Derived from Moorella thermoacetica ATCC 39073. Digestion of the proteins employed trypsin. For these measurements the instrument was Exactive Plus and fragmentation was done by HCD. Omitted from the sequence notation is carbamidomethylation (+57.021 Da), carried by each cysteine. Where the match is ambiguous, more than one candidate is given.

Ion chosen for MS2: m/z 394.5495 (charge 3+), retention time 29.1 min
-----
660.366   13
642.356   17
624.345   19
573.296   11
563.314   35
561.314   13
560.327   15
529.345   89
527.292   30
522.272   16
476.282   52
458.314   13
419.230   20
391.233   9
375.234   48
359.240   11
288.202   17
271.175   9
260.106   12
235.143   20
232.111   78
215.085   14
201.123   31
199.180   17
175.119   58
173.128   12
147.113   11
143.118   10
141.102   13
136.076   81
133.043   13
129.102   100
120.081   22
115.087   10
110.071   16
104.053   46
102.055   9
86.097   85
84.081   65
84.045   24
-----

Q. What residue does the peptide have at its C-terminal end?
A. R (arginine).

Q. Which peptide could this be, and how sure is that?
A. MKVYPSTSIR (0.98)

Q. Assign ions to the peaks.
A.
  175.12 y1
  288.20 y2
  375.23 y3
  476.28 y4
  563.31 y5
  660.37 y6
  522.27 b4
  271.18 y2-NH3
  642.36 y6-H2O
  173.13 internal SI-CO
  201.12 internal SI
  391.23 internal KVY
  84.08 immonium K-NH3
  86.10 immonium L/I
  104.05 immonium M
  136.08 immonium Y

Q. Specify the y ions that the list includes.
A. y1, y2, y3, y4, y5 and y6.

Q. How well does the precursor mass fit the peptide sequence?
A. The theoretical value, m/z 394.5498, yields a relative error of -0.6 ppm.

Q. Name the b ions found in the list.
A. b4.

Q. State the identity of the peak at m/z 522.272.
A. m/z 522.272 is labelled b4, which refers to the first 4 residues (MKVY), charge 1+.